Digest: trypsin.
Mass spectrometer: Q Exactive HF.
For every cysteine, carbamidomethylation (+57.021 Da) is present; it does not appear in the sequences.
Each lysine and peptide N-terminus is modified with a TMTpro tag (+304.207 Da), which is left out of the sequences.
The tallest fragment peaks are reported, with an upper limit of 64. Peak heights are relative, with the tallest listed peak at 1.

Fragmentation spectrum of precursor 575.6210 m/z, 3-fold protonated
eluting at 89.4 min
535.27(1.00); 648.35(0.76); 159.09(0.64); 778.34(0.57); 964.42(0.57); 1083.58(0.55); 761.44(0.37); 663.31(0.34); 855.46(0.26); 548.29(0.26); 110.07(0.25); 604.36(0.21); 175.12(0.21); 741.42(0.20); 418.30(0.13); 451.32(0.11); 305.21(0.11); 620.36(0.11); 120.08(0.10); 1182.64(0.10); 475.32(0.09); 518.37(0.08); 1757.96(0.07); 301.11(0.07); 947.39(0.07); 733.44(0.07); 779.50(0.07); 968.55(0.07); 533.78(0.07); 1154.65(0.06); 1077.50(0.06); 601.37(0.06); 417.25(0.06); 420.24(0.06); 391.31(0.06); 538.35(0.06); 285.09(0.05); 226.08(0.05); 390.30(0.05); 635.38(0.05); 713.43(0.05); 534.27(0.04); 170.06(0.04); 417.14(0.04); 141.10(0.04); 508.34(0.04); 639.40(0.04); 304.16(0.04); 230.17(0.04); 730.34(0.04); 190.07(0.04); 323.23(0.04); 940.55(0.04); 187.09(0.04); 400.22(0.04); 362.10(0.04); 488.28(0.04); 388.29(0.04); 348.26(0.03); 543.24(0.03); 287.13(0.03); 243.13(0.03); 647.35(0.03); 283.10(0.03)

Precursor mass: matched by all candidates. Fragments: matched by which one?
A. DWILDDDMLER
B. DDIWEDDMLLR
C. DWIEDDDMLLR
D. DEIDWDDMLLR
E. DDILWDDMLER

Option E, DDILWDDMLER.

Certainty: firm, 99%
Assignments: 159.09: W immonium, 175.12: y1, 243.13: internal LE, 287.13: y2-NH3, 304.16: y2, 305.21: cleaved tag, 362.10: internal DDM, 400.22: y3-NH3, 417.14: internal WDD, 417.25: y3, 420.24: b1, 535.27: b2, 548.29: y4, 620.36: a3, 648.35: b3, 663.31: y5, 733.44: a4, 761.44: b4, 778.34: y6, 947.39: y7-NH3, 964.42: y7, 1077.50: y8